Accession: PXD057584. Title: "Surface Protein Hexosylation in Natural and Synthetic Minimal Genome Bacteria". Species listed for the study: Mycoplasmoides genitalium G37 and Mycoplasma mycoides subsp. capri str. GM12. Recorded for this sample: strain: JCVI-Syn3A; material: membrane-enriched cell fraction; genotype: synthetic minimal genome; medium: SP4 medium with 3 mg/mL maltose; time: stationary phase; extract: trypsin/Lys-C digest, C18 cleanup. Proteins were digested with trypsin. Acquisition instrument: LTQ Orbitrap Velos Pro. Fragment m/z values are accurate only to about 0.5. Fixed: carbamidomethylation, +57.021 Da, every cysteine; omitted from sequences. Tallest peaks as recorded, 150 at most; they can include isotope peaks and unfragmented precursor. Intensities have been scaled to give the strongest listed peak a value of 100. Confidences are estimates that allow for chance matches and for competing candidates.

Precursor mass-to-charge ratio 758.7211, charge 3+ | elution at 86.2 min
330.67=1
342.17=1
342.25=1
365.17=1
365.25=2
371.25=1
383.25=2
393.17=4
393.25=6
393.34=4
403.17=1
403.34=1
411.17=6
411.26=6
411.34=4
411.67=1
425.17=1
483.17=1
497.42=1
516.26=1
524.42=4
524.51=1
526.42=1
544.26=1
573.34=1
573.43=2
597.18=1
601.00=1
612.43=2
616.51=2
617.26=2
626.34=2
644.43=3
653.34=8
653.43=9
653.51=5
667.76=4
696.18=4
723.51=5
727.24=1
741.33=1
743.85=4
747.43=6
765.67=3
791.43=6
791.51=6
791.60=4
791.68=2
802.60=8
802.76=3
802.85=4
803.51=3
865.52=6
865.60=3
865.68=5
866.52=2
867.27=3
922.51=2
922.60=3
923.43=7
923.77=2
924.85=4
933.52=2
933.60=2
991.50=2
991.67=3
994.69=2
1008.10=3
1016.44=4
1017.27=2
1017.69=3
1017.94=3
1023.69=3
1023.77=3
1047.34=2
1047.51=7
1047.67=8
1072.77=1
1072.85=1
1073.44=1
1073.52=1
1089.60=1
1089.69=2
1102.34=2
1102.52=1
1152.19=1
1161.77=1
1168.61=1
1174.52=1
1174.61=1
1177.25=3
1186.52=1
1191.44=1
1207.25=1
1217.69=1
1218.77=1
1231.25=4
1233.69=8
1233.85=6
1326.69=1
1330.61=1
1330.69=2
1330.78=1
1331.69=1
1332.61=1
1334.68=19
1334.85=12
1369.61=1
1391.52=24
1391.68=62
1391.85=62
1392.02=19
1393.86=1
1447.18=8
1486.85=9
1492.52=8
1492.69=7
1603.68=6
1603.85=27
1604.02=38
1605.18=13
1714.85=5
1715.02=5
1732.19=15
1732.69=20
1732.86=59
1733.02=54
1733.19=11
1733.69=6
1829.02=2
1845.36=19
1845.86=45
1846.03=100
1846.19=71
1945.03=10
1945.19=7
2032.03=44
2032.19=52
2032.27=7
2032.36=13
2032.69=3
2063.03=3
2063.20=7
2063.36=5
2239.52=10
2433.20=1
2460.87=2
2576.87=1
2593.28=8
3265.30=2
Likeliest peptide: EISVLEVIGTNQTDDKELDR
Reliability: 0.90
Elemental formula: C95H160N26O38; Theoretical neutral mass: 2273.1387 Da; Precursor mass error: +1.2 ppm; Explained intensity: 36%; Protein: DNA-directed RNA polymerase subunit alpha (rpoA, Q6MSP9); Location: 236-255; Precursor neutral mass: 2273.141 Da; Stretches of unproven order: E1-I2, V7-I8, N11-Q12, T13-R20
Assigned peaks: 1846.03 is y16, 1391.68 is y12, 1732.86 is y15, 2032.19 is y18, 1604.02 is y14, 1334.68 is y11, 1605.18 is y14+i, 1945.03 is y17, 653.43 is b6-H2O, 1486.85 is y13-H2O, 802.60 is y14(2+), 1233.69 is y10, 923.43 is y16(2+), 865.52 is b8-H2O, 411.26 is b4-H2O, 524.42 is b5-H2O, 867.27 is y15(2+), 1023.69 is b10-H2O, 991.67 is y8, 922.60 is b9-H2O, 1829.02 is y16-NH3